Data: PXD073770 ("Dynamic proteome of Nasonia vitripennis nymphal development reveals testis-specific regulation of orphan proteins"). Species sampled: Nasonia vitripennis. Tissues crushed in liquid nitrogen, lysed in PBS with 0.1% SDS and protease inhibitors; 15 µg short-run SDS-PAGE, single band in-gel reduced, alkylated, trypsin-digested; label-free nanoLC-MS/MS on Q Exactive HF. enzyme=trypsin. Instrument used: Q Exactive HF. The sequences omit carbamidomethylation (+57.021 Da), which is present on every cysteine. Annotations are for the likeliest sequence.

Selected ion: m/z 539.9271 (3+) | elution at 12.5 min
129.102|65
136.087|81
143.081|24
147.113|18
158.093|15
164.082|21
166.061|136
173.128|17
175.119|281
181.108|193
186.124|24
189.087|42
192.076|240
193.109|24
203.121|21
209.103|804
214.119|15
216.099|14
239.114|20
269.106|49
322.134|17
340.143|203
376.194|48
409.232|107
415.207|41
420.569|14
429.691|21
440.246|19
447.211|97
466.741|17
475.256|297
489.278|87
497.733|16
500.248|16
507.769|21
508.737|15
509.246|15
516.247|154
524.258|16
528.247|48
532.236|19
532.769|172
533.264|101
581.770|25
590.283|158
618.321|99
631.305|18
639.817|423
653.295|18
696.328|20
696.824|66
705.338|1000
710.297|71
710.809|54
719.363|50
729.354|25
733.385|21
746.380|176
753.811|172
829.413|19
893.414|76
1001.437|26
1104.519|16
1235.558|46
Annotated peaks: y1 +R (175.12) | y3 +PH (409.23) | y8 2+ (475.26) | y9 2+ +D (532.77) | y10 2+ +D (590.28) | y11 2+ +V (639.82) | y12 2+ +M (705.34) | y13 3+ +H (516.25) | b2 +AH (209.10) | b3 +M (340.14) | y1-NH3 (158.09) | y6-NH3 (733.39) | y8-NH3 2+ (466.74) | y9-NH3 2+ (524.26) | y10-NH3 2+ (581.77) | y11-NH3 2+ (631.31) | y12-H2O 2+ (696.33) | y12-NH3 2+ (696.82) | b3-H2O (322.13) | a2 (181.11) | int HM (269.11)
Peptide: AHMVDDAQNARPHR (prob. 99%)
PTMs: none
Precursor mass error: +0.3 ppm
Matched intensity: 65%
Bonds covered: 8 of 13
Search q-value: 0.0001
Observed mass: 1616.759 Da
Residues the ladder does not order: A7-R11, P12-H13